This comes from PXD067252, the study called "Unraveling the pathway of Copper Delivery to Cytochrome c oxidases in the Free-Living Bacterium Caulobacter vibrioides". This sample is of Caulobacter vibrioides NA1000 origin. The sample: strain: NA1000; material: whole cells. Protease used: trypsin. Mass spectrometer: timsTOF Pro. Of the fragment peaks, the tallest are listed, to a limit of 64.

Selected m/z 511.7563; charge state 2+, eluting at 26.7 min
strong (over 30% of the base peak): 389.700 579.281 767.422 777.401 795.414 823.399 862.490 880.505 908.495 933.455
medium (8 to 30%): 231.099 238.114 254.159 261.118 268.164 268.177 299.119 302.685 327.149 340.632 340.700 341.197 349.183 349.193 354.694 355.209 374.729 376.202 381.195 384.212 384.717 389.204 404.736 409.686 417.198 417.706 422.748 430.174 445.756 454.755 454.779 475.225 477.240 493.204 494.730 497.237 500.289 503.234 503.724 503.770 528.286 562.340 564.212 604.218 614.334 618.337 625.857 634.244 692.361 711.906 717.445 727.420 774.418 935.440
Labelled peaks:
349.193 → y3
503.234 → precursor-NH3++
579.281 → y5
692.361 → y6
823.399 → y7
933.455 → y8-H2O
Sequences that fit: {"AQMLTEMAK": "98%"}
Chemical formula: C42H75N11O14S2
Mass error: +4.3 ppm
Explained intensity: 18%
Cleavages seen: 4 of 8
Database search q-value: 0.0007
From protein: Uronate isomerase (uxaC, B8H5V4)
Protein positions: 287-295
Precursor neutral mass: 1021.498 Da
Residues the ladder does not order: A1-Q2, T5-E6, M7-K9